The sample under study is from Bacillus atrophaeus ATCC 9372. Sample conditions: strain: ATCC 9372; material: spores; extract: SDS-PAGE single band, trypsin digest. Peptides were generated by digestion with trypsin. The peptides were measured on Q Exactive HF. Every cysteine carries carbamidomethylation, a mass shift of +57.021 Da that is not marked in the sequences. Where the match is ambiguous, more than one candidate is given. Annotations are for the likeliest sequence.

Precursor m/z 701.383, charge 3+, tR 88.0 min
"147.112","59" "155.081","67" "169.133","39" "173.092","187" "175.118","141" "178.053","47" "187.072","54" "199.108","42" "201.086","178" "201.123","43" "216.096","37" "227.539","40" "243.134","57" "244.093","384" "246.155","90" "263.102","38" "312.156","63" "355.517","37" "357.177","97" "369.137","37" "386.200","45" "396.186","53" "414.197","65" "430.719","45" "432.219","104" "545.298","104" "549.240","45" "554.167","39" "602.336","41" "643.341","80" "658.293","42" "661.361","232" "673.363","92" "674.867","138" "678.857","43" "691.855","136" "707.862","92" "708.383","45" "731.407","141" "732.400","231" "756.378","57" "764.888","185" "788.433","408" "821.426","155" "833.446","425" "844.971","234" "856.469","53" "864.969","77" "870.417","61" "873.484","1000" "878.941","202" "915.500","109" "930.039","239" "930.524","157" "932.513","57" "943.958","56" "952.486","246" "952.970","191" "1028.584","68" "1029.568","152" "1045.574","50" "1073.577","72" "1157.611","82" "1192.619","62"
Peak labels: 155.08 -> int. TA-H2O, 173.09 -> int. TA, 175.12 -> y1, 187.07 -> int. GE, 201.12 -> int. VT, 216.10 -> a3, 243.13 -> int. EL, 244.09 -> b3, 357.18 -> b4, 386.20 -> a5, 396.19 -> b5-H2O, 414.20 -> b5, 661.36 -> y6, 674.87 -> y12++, 731.41 -> y13++, 732.40 -> y7, 788.43 -> y14++, 833.45 -> y8, 844.97 -> y15++, 864.97 -> y16-NH3++, 873.48 -> y16++, 932.51 -> y9, 1029.57 -> y10, 1045.57 -> a10, 1073.58 -> b10, 1192.62 -> y11
Proposed sequence: GGELGINIRYPVTAGSQTIR [0.99]
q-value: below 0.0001; Protein match: Dipeptidase PepV (BATR1942_12795, A0ABN3ZEQ4); Residues: 341-360; Species: Bacillus atrophaeus; Precursor neutral mass: 2101.127 Da; Order not shown by the fragments: G1-E3, G15-I19
Probable second peptide in the scan: AEFDLNEQEINKQLGEAR (3+, m/z 702.01): 201.09 -> b2, 246.16 -> y2, 432.22 -> y4, 673.36 -> y6, 915.50 -> y8, 1028.58 -> y9